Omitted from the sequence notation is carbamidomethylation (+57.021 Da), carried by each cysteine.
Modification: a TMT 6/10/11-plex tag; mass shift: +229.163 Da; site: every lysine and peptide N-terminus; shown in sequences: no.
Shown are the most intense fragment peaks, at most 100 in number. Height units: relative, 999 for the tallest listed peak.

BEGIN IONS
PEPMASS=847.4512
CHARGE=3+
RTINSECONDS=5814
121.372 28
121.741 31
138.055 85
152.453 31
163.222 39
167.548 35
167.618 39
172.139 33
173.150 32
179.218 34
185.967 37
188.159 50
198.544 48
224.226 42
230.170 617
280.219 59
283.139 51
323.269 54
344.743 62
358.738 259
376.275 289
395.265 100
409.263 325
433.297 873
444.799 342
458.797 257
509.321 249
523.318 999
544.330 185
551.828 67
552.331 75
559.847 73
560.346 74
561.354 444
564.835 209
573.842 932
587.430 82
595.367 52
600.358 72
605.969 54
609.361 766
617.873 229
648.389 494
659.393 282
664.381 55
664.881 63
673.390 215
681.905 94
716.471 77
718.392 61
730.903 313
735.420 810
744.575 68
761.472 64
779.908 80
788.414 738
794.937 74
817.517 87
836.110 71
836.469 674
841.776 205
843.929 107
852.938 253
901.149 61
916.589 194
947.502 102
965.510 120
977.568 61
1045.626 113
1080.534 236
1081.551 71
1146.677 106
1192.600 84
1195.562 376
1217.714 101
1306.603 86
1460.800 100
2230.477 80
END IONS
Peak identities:
y1 +K 376.28
y2 +G 433.30
y3 +Q 561.35
y4 +S 648.39
y5 +S 735.42
y6 +T 836.47
y7 +E 965.51
y8 +D 1080.53
y9 +D 1195.56
b1 +K 587.43
b2 +E 716.47
b2²⁺ 358.74
b3 +T 817.52
b3²⁺ 409.26
b4 +V 916.59
b4²⁺ 458.80
b5 +E 1045.63
b5²⁺ 523.32
b6 +T 1146.68
b6²⁺ 573.84
b7 +A 1217.71
b7²⁺ 609.36
b8²⁺ +Q 673.39
b9 +D 1460.80
b9²⁺ 730.90
b10²⁺ +D 788.41
b11²⁺ +E 852.94
y3-NH3 544.33
y5-NH3 718.39
y7-H2O 947.50
y10-NH3 1306.60
b6-H2O²⁺ 564.84
b7-H2O²⁺ 600.36
b8-H2O²⁺ 664.38
b8-NH3²⁺ 664.88
b10-NH3²⁺ 779.91
b11-H2O²⁺ 843.93
prec-NH3³⁺ 841.78
cleaved tag 230.17
Ranked matches:
- KETVETAQDDETSSQGK	confident
Formula: C97[13C]12H181N24[15N]3O41
Theoretical neutral mass: 2539.3222 Da
Precursor error: +3.8 ppm
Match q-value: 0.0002
Species: Homo sapiens
Neutral mass: 2539.332 Da
Residues the ladder does not order: none

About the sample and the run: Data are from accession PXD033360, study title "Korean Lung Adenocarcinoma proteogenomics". The sample is from Homo sapiens. Experimental condition: material: lung tissue; clinical group: never-smoker lung adenocarcinoma without EGFR or ALK alteration; extract: tryptic peptides, high-pH reversed-phase fraction, global proteome; fraction: 24. Proteins were subjected to digestion with trypsin. The spectra come from Q Exactive, and fragmentation was by HCD.